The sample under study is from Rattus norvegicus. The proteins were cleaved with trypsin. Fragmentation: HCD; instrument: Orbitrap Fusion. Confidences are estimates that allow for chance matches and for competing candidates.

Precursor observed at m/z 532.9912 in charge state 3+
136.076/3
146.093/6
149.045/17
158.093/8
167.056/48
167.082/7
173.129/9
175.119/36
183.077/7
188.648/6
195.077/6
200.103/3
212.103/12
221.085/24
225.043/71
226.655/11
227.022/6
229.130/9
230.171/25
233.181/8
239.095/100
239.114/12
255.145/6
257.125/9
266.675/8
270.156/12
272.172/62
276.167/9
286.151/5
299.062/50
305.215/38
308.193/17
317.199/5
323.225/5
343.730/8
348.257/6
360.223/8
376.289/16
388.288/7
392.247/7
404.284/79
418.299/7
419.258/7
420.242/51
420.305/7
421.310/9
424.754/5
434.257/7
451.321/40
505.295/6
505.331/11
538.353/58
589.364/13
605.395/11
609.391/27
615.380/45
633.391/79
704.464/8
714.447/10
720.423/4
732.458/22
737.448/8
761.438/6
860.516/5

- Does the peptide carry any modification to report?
  Yes. Present: a TMTpro tag on the N-terminus and a TMTpro tag on K9.

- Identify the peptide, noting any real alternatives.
    (+304.21)-VQTVQQASK(+304.21): 0.99

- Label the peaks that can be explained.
  404.284 [b1], 633.391 [b3], 538.353 [y2], 615.380 [b3-H2O], 451.321 [y1], 305.215 [whole tag], 609.391 [y3], 732.458 [b4], 376.289 [a1], 605.395 [a3], 714.447 [b4-H2O], 737.448 [y4], 704.464 [a4], 360.223 [y4-H2O++], 860.516 [b5], 720.423 [y4-NH3]

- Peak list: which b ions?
  b1, b3, b4 and b5.

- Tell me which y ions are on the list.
  y1, y2, y3 and y4.

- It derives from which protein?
  Latexin (Lxn, Q64361), residues 35 to 43.

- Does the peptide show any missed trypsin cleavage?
  None.